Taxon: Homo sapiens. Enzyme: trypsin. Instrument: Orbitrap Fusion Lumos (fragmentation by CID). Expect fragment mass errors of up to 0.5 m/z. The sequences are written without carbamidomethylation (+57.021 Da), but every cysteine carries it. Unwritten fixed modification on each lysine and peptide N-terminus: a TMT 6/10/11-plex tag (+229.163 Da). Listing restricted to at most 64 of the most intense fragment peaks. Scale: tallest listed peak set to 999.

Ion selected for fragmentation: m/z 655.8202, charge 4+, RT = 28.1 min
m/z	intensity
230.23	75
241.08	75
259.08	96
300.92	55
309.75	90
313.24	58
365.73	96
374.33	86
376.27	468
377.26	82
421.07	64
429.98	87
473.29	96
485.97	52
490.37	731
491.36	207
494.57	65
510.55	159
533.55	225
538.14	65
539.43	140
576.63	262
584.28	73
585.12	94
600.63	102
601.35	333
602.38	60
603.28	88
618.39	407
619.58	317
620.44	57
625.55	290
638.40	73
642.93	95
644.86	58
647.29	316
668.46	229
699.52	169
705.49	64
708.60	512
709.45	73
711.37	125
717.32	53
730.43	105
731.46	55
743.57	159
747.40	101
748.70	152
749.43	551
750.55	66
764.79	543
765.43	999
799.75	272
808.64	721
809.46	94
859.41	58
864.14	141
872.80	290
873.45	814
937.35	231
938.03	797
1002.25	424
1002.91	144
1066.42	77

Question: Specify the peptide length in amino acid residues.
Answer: It contains 18 residues.

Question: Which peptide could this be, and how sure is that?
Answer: {"ETQTHENMSQLSEEEQNK": "99%"}

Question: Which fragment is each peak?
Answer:
- y1 +K, 376.27
- y2 +N, 490.37
- y3 +Q, 618.39
- y3++, 309.75
- y4 +E, 747.40
- y4++, 374.33
- y8++, 603.28
- b10++, 708.60
- b11++ +L, 764.79
- b12++ +S, 808.64
- b13++ +E, 872.80
- b15++ +EE, 1002.25
- y2-NH3, 473.29
- y4-NH3, 730.43
- y5-NH3, 859.41
- b10-H2O++, 699.52
- b13-H2O++, 864.14
- b14++ or b6-H2O, 937.35
- y1 isotope, 377.26
- y2 isotope, 491.36
- y4-NH3 isotope, 731.46

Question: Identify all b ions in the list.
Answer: b10, b11, b12, b13 and b15.

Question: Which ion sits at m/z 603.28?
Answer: m/z 603.28 corresponds to y8++, i.e. the last 8 residues (LSEEEQNK), charge 2+.